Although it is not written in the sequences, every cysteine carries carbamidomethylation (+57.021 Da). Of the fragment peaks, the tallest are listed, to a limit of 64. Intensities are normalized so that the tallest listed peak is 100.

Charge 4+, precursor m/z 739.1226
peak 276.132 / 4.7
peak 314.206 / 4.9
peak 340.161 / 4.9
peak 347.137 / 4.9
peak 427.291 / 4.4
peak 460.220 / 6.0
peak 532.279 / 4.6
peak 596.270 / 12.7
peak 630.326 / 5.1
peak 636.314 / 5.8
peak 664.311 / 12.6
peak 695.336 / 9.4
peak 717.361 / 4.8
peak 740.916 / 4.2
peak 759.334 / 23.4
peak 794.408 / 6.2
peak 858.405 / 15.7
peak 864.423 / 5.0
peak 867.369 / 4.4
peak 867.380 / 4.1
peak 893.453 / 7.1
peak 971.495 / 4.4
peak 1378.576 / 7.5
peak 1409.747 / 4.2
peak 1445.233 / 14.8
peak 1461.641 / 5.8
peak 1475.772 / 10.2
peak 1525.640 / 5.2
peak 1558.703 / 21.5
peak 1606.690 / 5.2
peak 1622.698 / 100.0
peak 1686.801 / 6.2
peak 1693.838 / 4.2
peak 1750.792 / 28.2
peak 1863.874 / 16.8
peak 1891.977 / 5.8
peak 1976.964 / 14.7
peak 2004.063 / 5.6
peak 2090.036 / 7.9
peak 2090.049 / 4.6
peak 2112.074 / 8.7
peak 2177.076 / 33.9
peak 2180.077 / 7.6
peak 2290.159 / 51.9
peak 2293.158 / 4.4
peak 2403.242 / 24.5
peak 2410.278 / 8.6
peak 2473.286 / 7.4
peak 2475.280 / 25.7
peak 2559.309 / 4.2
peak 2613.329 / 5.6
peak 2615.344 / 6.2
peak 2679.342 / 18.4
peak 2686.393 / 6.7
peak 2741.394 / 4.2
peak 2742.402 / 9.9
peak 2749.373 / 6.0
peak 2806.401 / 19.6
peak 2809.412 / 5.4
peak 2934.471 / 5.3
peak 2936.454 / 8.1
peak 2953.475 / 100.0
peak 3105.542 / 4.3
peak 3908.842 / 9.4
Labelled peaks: 276.132 b3 | 314.206 internal-ILS | 347.137 internal-AGM[+15.9949]A | 427.291 internal-ILSL | 596.270 y4 | 636.314 a7 | 664.311 b7 | 695.336 y5-CH4SO | 759.334 y5 | 794.408 y6-CH4SO | 858.405 y6 | 864.423 b9 | 867.380 y13-NH3++ | 893.453 y22+++ | 1378.576 y10 | 1461.641 y11-CH4SO | 1525.640 y11 | 1558.703 y12-CH4SO | 1622.698 y12 | 1686.801 y13-CH4SO | 1750.792 y13 | 1863.874 y14 | 1976.964 y15 | 2090.049 y16 | 2177.076 y17 | 2290.159 y18 | 2403.242 y19 | 2410.278 y20-CH4SO | 2742.402 y24-CH4SO | 2749.373 y23 | 2806.401 y24 | 2953.475 precursor
Peptide call: FGAGM[+15.9949]AILSLLLKPFSCCLVYHM[+15.9949]HR
Estimated probability: 0.99
Close rivals: none close
Modified residues: oxidation on M5 and oxidation on M23; Calculated monoisotopic mass: 2952.4635 Da; Intensity explained: 72%; Backbone bonds with an ion: 16 of 24; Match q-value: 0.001; Neutral mass: 2952.461 Da

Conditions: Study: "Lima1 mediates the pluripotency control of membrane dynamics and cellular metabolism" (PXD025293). Species of origin: Mus musculus. Sample conditions: treatment: proximity-dependent biotinylation of Lima1 interactors; extract: anti-biotin antibody enrichment of biotinylated peptides. Digestion was done with trypsin. Data were collected on timsTOF Pro. Note that fragments of known charge are reported as if singly charged.